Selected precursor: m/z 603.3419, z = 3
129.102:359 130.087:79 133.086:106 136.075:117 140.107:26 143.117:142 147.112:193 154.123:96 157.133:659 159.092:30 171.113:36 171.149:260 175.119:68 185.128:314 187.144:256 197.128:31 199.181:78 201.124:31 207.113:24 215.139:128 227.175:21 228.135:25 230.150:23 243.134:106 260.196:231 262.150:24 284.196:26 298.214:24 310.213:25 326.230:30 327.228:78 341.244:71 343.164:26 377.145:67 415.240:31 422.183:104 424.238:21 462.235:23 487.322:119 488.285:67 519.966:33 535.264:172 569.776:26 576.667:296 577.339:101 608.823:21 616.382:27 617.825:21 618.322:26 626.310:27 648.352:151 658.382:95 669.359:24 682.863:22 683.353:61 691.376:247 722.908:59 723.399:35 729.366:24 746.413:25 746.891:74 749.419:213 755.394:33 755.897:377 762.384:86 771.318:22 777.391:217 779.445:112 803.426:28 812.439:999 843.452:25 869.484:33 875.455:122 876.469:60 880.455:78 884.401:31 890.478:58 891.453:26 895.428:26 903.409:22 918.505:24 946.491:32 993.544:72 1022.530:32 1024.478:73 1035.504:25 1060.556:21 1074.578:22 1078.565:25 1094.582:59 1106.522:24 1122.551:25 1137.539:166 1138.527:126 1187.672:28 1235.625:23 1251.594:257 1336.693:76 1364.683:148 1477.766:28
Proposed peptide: ALLEFRDTIFDNILK
Reliability: high
Alternatives: none
PTMs: none
Calculated monoisotopic mass: 1806.9880 Da
Share of listed intensity explained: 49%
Backbone bonds with an ion: 9 of 14
Protein match: Guanine nucleotide-binding protein subunit alpha-12 (GNA12, Q03113)
Protein's organism: Homo sapiens
Residues the ladder does not order: A1-L2, F5-T8, F10-D11
Annotated peaks: y13^2+ at 812.439; a2 at 157.133; y12^2+ at 755.897; y1-H2O at 129.102; b2 at 185.128; y3^2+ at 187.144; y11^2+ at 691.376; y2 at 260.196; y6 at 749.419; y1 at 147.112; int(TI) at 215.139; y4 at 487.322; int(LE) at 243.134; y1-NH3 at 130.087; int(LL-CO) at 199.181; y12-H2O^2+ at 746.891; int(FDN) at 377.145; b8 at 946.491; int(TI-H2O) at 197.128; y13-H2O^2+ at 803.426; int(NI) at 228.135; a8 at 918.505; b3 at 298.214; y11-NH3^2+ at 682.863; y9-H2O at 1060.556; int(LL) at 227.175

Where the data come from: organism=Homo sapiens. Sample conditions: material: extracellular vesicles from monocyte-derived macrophages. Proteins were cut into peptides with trypsin. The fragmentation method was HCD.